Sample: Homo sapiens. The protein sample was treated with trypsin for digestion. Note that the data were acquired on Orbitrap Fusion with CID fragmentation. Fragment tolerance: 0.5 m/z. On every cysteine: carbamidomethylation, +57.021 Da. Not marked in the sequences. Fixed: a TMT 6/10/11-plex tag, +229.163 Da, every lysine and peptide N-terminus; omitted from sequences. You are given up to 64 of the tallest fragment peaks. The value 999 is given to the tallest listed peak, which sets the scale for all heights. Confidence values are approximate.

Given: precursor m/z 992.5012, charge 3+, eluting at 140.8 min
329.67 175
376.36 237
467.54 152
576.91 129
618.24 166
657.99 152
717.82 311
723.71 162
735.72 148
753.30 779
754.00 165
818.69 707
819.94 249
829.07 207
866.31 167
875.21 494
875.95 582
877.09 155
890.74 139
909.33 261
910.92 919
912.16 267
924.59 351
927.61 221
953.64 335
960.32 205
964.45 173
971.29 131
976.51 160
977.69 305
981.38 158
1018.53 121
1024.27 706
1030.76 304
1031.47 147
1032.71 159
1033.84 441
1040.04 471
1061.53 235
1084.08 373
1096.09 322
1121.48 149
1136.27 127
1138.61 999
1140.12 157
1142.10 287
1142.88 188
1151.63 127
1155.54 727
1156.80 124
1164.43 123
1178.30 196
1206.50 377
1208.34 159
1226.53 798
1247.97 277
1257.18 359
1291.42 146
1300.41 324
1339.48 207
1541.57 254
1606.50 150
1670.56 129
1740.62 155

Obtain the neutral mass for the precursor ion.
First m/z − 1.00728, then × 3: 2974.482 Da.

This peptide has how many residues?
23 residues in total.

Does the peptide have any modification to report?
None to report.

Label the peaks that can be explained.
* 910.92 = b15²⁺
* 1226.53 = y9
* 753.30 = b12²⁺
* 1155.54 = y8
* 818.69 = b13²⁺
* 1024.27 = y7
* 875.95 = b14²⁺
* 1033.84 = b17²⁺
* 1206.50 = b20²⁺
* 1257.18 = b21²⁺
* 1300.41 = b22²⁺
* 717.82 = b11²⁺
* 1142.10 = b19²⁺
* 1247.97 = b21-H2O²⁺
* 909.33 = y6
* 1541.57 = y12
* 376.36 = y1
* 1339.48 = y10
* 866.31 = b14-H2O²⁺
* 618.24 = b9²⁺
* 976.51 = b16²⁺
* 1740.62 = y14
* 735.72 = y11²⁺
* 1164.43 = b8

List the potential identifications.
DQLEAHIQAAQAMLAMDTDETSK
How sure: firm, 99%
Other candidates: none in contention

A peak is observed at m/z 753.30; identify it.
m/z 753.30 is b12²⁺: the first 12 residues (DQLEAHIQAAQA), charge 2+.

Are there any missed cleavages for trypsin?
None.